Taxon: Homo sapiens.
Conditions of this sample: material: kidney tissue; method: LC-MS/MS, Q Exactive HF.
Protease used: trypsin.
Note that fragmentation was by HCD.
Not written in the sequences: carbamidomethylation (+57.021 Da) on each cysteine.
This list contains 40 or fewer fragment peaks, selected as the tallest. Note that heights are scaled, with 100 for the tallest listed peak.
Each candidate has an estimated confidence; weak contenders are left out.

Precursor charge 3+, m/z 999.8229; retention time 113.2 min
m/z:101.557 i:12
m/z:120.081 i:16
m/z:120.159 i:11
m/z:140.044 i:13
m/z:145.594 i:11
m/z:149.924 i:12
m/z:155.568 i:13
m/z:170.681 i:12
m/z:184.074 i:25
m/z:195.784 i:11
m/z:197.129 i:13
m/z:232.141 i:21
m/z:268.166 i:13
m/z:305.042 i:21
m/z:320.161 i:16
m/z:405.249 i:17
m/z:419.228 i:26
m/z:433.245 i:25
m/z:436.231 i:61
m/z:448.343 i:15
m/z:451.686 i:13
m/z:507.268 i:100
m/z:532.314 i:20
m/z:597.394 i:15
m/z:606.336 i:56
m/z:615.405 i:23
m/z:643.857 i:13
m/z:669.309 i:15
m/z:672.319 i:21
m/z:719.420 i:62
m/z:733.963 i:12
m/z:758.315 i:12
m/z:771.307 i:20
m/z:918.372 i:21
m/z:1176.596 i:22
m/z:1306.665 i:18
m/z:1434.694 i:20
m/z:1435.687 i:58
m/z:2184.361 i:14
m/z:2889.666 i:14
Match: ITAFVPNDGCLNFIEENDEVLVAGFGR selected as M+1
Est. probability: 0.90
Mods: only the fixed ones
Bond coverage: 9 of 26
Protein match: Small ribosomal subunit protein uS12 (RPS23, P62266)
Protein positions: 81-107
Order taken from the database: I1-F4, P6-I14, N17-V20, G24-F25, G26-R27
Peak assignments:
120.08 immonium F
197.13 b2-H2O+
232.14 y2+
268.17 b3-H2O+
320.16 internal TAF
405.25 a4+
419.23 internal TAFV
433.25 b4+
436.23 y4+
507.27 y5+
532.31 b5+
606.34 y6+
719.42 y7+
1176.60 y11+
1434.69 y13+
1435.69 y13+ 13C